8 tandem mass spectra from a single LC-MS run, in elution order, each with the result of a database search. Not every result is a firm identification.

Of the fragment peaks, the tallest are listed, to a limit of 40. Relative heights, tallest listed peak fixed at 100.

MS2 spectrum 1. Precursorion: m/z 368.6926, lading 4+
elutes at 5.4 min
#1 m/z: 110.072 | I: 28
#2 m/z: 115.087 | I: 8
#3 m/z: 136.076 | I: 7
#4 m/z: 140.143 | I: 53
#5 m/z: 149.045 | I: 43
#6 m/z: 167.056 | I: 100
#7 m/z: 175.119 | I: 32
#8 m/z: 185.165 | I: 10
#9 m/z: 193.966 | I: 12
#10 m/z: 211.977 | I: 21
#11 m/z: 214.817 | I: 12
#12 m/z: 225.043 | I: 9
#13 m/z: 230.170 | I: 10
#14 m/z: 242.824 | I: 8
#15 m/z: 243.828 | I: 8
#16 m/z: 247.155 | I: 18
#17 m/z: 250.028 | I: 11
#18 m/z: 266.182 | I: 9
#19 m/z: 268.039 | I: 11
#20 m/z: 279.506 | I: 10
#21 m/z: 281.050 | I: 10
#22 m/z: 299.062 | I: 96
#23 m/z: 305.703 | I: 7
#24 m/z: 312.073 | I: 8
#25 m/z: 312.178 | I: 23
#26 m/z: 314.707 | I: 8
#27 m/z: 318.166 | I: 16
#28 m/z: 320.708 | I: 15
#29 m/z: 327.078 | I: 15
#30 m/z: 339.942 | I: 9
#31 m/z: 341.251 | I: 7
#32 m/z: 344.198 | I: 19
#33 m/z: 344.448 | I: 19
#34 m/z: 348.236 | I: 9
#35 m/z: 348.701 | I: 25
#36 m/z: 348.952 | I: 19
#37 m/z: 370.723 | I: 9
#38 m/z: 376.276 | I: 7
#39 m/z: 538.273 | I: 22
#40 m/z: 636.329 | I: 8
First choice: (+229.16)-QRRS(+79.97)PPEHR
Conf.: 99%
Backbone bonds with an ion: 4 of 8
Peak identities:
175.119 y1 +R
312.178 y2 +H
538.273 y4 +PE
318.166 y5(2+) +P
344.198 parent-H3PO4(4+)
110.072 imm H
230.170 tag ion
344.448 parent-H3PO4(4+) M+1

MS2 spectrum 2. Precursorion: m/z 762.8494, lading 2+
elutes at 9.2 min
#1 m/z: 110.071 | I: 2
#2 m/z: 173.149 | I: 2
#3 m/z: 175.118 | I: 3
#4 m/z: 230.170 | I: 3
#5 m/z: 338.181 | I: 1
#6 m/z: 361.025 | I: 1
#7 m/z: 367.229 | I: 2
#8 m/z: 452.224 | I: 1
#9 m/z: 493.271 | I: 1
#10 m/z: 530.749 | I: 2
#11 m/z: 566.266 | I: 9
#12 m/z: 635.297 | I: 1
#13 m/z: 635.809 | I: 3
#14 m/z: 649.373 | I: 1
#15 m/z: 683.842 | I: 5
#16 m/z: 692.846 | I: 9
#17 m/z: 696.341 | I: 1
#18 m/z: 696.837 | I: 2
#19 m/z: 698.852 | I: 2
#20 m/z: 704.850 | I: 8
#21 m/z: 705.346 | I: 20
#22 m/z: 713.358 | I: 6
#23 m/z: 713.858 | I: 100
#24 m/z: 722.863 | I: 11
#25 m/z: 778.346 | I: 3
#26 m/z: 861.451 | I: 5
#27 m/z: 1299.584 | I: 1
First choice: (+229.16)-HGS(+79.97)RPDNNYR
Conf.: 99%
Backbone bonds with an ion: 6 of 9
Peak identities:
175.118 y1 +R
338.181 y2 +Y
452.224 y3 +N
566.266 y4 +N
778.346 y6 +PD
367.229 b1 +(+229.16)-H
530.749 y9-H3PO4(2+)
493.271 b3-H3PO4
649.373 b4-H3PO4
861.451 b6-H3PO4
713.858 parent-H3PO4(2+)
110.071 imm H
230.170 tag ion

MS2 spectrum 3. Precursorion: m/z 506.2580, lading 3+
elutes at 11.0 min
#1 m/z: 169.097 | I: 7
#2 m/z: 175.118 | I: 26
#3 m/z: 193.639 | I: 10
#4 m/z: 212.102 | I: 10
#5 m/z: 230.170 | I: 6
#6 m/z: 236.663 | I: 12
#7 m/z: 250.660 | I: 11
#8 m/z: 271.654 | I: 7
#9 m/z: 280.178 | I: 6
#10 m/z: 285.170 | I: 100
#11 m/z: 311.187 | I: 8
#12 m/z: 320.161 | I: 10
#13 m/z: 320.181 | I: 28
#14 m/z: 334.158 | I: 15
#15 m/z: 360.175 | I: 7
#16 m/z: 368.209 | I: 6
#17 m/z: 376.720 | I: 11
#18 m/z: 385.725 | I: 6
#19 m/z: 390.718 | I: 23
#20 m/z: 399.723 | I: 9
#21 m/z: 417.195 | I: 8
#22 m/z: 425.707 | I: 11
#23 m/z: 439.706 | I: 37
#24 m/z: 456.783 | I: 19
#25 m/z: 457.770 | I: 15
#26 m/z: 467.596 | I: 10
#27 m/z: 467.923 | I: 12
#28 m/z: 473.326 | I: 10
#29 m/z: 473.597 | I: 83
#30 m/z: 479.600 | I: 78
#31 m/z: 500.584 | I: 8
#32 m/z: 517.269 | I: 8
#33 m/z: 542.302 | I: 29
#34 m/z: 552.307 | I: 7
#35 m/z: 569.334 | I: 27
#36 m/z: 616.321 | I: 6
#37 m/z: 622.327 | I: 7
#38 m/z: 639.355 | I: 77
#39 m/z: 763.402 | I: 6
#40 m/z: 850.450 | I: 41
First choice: (+229.16)-RNS(+79.97)PNPPAAQR
Conf.: 99%
Backbone bonds with an ion: 6 of 10
Peak identities:
175.118 y1 +R
542.302 y5
271.654 y5(2+)
639.355 y6 +P
320.181 y6(2+)
850.450 y8 +PN
193.639 b1(2+) +(+229.16)-R
250.660 b2(2+) +N
334.158 b3(2+) +S(+79.97)
439.706 b5(2+) +PN
622.327 y6-NH3
569.334 b3-H3PO4
285.170 b3-H3PO4(2+)
390.718 b5-H3PO4(2+)
473.597 parent-H3PO4(3+)
500.584 parent-NH3(3+)
169.097 int(PA)
212.102 int(PN)
230.170 tag ion

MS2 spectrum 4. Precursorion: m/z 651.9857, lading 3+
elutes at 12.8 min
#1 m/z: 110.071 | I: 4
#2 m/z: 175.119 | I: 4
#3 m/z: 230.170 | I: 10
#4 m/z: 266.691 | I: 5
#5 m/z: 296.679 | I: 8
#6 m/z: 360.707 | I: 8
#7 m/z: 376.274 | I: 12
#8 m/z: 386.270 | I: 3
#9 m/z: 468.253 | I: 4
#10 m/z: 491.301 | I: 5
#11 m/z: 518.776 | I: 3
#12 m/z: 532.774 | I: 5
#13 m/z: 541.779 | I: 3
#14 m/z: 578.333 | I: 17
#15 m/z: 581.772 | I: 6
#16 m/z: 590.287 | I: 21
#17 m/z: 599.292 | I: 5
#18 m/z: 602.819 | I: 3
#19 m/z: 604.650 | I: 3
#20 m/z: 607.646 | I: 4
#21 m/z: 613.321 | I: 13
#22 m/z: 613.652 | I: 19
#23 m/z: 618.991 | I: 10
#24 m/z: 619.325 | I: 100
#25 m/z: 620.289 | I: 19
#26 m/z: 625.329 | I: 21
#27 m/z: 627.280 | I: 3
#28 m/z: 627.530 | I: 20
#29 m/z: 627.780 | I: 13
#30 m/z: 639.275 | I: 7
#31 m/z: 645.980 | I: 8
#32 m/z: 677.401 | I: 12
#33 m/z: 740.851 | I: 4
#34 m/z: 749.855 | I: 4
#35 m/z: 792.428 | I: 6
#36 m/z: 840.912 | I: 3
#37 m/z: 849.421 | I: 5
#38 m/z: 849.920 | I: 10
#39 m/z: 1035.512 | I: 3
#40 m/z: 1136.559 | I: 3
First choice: (+229.16)-RHS(+79.97)QTNEDVSDK(+229.16)
Conf.: 99%
Backbone bonds with an ion: 8 of 11
Peak identities:
376.274 y1 +K(+229.16)
491.301 y2 +D
578.333 y3 +S
677.401 y4 +V
792.428 y5 +D
1035.512 y7 +NE
1136.559 y8 +T
386.270 b1 +(+229.16)-R
639.275 b8(2+)
296.679 b3-H3PO4(2+)
360.707 b4-H3PO4(2+)
468.253 b6-H3PO4(2+)
532.774 b7-H3PO4(2+)
590.287 b8-H3PO4(2+)
740.851 b11-H3PO4(2+)
619.325 parent-H3PO4(3+)
645.980 parent-H2O(3+)
110.071 imm H
230.170 tag ion

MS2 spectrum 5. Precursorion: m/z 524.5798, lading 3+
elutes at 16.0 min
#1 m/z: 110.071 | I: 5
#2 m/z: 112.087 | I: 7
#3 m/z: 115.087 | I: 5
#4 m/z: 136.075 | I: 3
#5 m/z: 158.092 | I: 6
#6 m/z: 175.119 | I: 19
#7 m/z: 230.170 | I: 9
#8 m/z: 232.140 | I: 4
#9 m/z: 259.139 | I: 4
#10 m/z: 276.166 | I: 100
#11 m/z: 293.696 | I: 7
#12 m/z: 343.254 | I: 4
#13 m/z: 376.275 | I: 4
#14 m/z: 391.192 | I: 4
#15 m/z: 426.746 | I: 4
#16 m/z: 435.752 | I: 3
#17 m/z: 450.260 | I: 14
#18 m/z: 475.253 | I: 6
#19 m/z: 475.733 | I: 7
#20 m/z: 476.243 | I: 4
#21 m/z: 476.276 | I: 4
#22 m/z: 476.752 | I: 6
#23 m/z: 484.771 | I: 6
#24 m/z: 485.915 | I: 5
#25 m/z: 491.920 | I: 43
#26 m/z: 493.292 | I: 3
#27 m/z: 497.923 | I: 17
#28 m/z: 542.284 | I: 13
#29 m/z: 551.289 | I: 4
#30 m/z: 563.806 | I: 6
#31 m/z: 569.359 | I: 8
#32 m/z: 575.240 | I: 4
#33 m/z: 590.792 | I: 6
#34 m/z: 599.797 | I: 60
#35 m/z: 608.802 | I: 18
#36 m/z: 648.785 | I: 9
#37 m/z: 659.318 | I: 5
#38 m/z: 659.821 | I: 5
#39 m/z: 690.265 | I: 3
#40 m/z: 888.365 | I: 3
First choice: (+229.16)-ISRPTDS(+79.97)DDTR
Conf.: 99%
Backbone bonds with an ion: 6 of 10
Peak identities:
175.119 y1 +R
276.166 y2 +T
391.192 y3 +D
343.254 b1 +(+229.16)-I
293.696 b3(2+) +SR
450.260 b6(2+) +PTD
648.785 b9(2+) +S(+79.97)DD
158.092 y1-NH3
259.139 y2-NH3
575.240 y5-H3PO4
690.265 y6-H3PO4
888.365 y8-H3PO4
569.359 b3-NH3
484.771 b7-H3PO4(2+)
542.284 b8-H3PO4(2+)
599.797 b9-H3PO4(2+)
491.920 parent-H3PO4(3+)
112.087 imm R-NH3
230.170 tag ion

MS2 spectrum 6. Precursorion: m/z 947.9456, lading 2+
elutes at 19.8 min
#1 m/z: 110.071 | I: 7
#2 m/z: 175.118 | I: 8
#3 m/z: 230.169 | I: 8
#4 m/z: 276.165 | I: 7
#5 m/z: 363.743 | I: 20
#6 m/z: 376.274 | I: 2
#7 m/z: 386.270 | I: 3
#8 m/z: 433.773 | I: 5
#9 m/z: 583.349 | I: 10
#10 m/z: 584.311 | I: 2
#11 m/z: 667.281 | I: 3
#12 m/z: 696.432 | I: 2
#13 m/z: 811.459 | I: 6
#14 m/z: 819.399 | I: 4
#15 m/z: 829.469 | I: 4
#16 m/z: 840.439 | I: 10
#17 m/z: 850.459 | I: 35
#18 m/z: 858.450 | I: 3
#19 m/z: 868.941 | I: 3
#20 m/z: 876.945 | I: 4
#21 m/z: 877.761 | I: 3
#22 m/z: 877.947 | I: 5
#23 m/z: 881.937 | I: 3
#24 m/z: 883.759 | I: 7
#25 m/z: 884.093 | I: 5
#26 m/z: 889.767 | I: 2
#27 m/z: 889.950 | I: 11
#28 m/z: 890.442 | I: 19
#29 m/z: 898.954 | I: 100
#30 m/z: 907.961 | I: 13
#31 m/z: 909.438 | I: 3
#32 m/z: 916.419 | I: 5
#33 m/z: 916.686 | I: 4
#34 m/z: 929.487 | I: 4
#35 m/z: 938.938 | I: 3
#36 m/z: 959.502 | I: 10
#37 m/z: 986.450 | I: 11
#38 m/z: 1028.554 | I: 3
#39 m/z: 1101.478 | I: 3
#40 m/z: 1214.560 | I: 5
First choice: (+229.16)-RNT(+79.97)IDSTSSFSQSR
Conf.: 90%
Backbone bonds with an ion: 5 of 13
Peak identities:
175.118 y1 +R
986.450 y9
1101.478 y10 +D
1214.560 y11 +I
386.270 b1 +(+229.16)-R
909.438 b5
583.349 b3-H3PO4
696.432 b4-H3PO4
811.459 b5-H3PO4
898.954 parent-H3PO4(2+)
938.938 parent-H2O(2+)
230.169 tag ion

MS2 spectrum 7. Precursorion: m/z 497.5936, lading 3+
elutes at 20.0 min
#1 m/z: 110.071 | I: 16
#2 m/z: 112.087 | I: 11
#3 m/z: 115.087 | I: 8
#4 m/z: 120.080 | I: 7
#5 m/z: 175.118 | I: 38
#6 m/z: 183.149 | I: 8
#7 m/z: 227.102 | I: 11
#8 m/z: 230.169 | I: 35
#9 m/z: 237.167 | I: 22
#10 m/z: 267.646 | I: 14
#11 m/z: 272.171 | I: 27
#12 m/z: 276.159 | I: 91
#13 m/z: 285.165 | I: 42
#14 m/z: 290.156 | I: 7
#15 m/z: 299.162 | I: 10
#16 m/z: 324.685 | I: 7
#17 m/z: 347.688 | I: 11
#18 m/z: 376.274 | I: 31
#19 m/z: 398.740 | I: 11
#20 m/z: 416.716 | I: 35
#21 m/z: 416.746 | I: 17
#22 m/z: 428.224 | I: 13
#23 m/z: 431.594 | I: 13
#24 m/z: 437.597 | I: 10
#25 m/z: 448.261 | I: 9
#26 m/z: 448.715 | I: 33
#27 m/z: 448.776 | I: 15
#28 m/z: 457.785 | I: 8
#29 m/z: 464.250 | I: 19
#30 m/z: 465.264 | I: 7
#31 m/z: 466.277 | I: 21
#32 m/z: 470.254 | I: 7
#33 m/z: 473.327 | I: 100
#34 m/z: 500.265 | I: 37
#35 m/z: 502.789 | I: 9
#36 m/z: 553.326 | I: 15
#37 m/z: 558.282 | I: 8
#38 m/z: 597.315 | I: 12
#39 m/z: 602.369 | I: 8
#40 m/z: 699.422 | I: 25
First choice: (+229.16)-NSS(+79.97)PPPEPK(+229.16)
Conf.: 65%
Alternatives: (+229.16)-NS(+79.97)SPPPEPK(+229.16), probability 30%
The doubt is over which residue is modified.
Peak identities under the best match:
376.274 y1 +K(+229.16)
473.327 y2 +P
237.167 y2(2+)
602.369 y3 +E
699.422 y4 +P
398.740 y5(2+) +P
500.265 b3-H3PO4
597.315 b4-H3PO4
230.169 tag ion

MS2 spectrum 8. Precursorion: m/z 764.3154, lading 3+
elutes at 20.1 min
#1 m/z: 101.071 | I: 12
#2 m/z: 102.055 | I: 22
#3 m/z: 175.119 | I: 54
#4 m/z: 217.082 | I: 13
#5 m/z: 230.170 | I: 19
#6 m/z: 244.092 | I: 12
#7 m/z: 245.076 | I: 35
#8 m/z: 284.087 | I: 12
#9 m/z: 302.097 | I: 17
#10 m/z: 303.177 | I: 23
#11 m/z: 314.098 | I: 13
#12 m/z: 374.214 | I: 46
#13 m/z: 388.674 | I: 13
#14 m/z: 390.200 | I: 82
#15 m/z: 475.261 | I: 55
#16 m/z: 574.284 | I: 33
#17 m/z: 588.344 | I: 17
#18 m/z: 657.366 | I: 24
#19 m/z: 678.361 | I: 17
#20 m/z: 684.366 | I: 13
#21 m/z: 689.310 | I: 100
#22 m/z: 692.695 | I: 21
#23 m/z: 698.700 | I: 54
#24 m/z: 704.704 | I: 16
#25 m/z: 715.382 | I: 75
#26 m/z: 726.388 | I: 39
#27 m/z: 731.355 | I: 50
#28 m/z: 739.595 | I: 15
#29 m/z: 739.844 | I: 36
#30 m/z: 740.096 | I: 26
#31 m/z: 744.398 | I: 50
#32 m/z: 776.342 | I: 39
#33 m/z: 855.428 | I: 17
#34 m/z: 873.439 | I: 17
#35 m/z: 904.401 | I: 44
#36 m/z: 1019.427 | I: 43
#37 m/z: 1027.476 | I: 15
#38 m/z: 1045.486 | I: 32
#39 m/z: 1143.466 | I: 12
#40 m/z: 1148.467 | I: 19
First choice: (+229.16)-C(+57.02)PSDSQDEGDESS(+79.97)LTAQR
Conf.: 90%
Alternatives: (+229.16)-C(+57.02)PSDSQDEGDES(+79.97)SLTAQR, probability 5%
The doubt is over which residue is modified.
Backbone bonds with an ion: 12 of 17
Peak identities under the best match:
175.119 y1 +R
303.177 y2 +Q
374.214 y3 +A
475.261 y4 +T
588.344 y5 +L
1143.466 y10
390.200 b1 +(+229.16)-C(+57.02)
574.284 b3 +PS
689.310 b4 +D
776.342 b5 +S
904.401 b6 +Q
1019.427 b7 +D
1148.467 b8 +E
657.366 y6-H3PO4
744.398 y7-H3PO4
873.439 y8-H3PO4
1045.486 y10-H3PO4
217.082 int(ES)
244.092 int(QD)
245.076 int(DE)
284.087 int(DEG-H2O)
302.097 int(DEG)
101.071 imm Q
102.055 imm E
230.170 tag ion

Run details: The sample was prepared from Danio rerio. Sample details: material: liver; extract: IMAC phosphopeptide enrichment; tmt mix: wild type and elovl6 knockout livers. Digestion was done with trypsin. Instrument: Q Exactive Plus, HCD.